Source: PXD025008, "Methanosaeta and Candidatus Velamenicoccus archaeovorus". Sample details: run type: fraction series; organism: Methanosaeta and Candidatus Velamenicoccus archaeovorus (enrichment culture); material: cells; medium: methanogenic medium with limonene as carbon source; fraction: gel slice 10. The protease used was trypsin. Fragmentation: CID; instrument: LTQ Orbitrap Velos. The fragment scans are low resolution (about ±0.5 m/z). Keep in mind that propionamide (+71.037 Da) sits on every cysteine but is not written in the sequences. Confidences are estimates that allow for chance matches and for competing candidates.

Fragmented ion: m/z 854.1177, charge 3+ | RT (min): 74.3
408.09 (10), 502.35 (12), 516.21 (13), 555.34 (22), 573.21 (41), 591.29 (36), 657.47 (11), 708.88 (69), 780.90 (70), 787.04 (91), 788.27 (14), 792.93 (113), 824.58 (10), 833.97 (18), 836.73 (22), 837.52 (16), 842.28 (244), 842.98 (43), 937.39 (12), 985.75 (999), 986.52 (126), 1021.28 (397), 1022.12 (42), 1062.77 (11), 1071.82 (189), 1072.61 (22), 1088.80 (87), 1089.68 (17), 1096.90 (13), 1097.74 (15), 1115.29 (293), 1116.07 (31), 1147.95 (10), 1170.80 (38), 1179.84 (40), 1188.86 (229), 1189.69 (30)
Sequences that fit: {"ALFSTAPSLVQEAEEKEIEDLIK": "90%"}
Modifications: none | Calculated mass: 2559.3320 Da | Precursor mass error: -0.3 ppm | Matched intensity: 74% | Backbone bonds with an ion: 6 of 22 | Neutral mass: 2559.331 Da | Order taken from the database: A1-L2, P7-L9, V10-K23
Fragment assignments: {"573.21": "b6-H2O", "591.29": "b6", "792.93": "y21^3", "836.73": "y14^2", "842.28": "y7-NH3 or b16-H2O^2", "985.75": "y17^2", "1021.28": "y18^2", "1071.82": "y19^2", "1115.29": "y20^2", "1188.86": "y21^2"}